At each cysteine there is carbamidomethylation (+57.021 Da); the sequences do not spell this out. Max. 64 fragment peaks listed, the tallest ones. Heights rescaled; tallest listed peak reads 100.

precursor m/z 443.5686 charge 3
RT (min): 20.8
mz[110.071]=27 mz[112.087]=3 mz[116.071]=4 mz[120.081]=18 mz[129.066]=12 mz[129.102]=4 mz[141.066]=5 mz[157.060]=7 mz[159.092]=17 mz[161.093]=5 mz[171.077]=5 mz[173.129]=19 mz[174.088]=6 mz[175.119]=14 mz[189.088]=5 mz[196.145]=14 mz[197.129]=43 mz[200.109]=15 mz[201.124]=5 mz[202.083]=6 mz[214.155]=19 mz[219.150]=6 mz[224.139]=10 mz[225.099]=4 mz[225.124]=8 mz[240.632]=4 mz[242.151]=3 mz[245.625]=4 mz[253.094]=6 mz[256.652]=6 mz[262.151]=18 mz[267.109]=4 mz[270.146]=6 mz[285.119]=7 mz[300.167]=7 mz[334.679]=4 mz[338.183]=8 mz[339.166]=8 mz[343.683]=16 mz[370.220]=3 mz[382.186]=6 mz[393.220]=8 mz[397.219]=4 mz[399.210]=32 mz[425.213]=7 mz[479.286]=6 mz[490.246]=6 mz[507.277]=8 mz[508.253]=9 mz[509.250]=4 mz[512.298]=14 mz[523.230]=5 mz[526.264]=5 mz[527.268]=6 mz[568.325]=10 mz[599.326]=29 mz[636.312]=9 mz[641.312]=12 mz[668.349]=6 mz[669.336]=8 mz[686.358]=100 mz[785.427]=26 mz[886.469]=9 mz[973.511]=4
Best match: QLNSTVSSLHSR
Reliability: 99%
Modifications: none
Chemical formula: C54H93N19O20
Monoisotopic mass: 1327.6844 Da
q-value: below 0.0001
From protein: RUN and FYVE domain-containing protein 2 (RUFY2, Q8WXA3)
Protein's organism: Homo sapiens
Order not shown by the fragments: Q1-L2
Labelled peaks: 110.07 -> Imm-H | 112.09 -> Imm-R-17 | 161.09 -> int ST-28 | 171.08 -> int ST-18 | 173.13 -> int TV-28 | 174.09 -> int NS-28 | 175.12 -> y1 | 189.09 -> int ST | 200.11 -> y3^2 | 201.12 -> int TV | 202.08 -> int NS | 214.16 -> a2 | 224.14 -> b2-18 | 225.10 -> int HS | 225.12 -> b2-17 | 242.15 -> b2 | 256.65 -> y4^2 | 262.15 -> y2 | 300.17 -> y5^2 | 334.68 -> y6-18^2 | 338.18 -> b3-18 | 339.17 -> b3-17 | 343.68 -> y6^2 | 382.19 -> y3-17 | 393.22 -> y7^2 | 399.21 -> y3 | 425.21 -> b4-18 | 512.30 -> y4 | 526.26 -> b5-18 | 599.33 -> y5 | 668.35 -> y6-18 | 669.34 -> y6-17 | 686.36 -> y6 | 785.43 -> y7 | 886.47 -> y8 | 973.51 -> y9

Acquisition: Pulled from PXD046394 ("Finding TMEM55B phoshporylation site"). The sample derives from Homo sapiens. Sample conditions: strain: U2OS; material: cells; genotype: TMEM55B wild type-GFP expression (adenovirus); treatment: sodium arsenite; dose: 300 µM; time: 2 h; extract: GFP pull-down, gel band, chymotrypsin digest. The fragmentation method was HCD, and the measurements were made on Orbitrap Fusion Lumos.